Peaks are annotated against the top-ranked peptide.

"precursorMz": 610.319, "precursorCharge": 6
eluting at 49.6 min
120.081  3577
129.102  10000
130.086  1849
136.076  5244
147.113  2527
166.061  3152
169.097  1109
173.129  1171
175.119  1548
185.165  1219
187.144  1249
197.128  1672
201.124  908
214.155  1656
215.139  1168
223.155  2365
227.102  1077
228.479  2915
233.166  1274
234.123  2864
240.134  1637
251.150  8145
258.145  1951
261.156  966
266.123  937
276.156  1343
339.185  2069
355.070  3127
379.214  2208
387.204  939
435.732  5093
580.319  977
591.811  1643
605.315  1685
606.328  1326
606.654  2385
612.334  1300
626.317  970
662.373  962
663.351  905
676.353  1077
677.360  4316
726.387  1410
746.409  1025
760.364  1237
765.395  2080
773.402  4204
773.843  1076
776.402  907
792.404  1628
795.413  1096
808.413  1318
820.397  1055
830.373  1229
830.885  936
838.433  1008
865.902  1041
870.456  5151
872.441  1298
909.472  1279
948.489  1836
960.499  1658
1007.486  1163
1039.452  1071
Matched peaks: 147.113 y1, 276.156 y2, 605.315 y5, 676.353 y6, 773.402 y7, 387.204 y7²⁺, 870.456 y8, 435.732 y8²⁺, 909.472 y16²⁺, 606.654 y16³⁺, 765.395 y20³⁺, 251.150 b2, 379.214 b3, 795.413 b14²⁺, 129.102 y1-H2O, 130.086 y1-NH3, 258.145 y2-H2O, 662.373 b6-H2O, 663.351 b6-NH3, 960.499 b17-NH3²⁺, 223.155 a2, 169.097 PA internal, 173.129 LS-CO internal, 187.144 IT-CO internal, 197.128 IT-H2O internal, 201.124 LS internal, 215.139 IT internal, 227.102 PE internal, 266.123 HQ internal, 120.081 imm(F)
Suggested sequence: LHQITSQLSHAFPELHPRPNPEEKPPASLEEK, 90%
Molecular formula: C163H254N46O50
Theoretical neutral mass: 3655.8747 Da
Explained intensity: 56%
Backbone bonds with an ion: 11 of 31
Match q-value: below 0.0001
Protein's organism: Homo sapiens
Precursor neutral mass: 3655.870 Da
Residues whose order the peaks leave open: L1-H2, I4-F12, P13-E14, L15-H16, P17-K24, S28-E30

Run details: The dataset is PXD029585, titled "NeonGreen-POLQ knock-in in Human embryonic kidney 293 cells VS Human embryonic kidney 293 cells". The sample analysed here came from Homo sapiens. Experimental condition: strain: HEK-293T; material: nuclear extract; extract: mNeonGreen-Trap immunoprecipitation. Protease for the digest: trypsin. MS2 spectra: HCD, acquired on Orbitrap Exploris 480.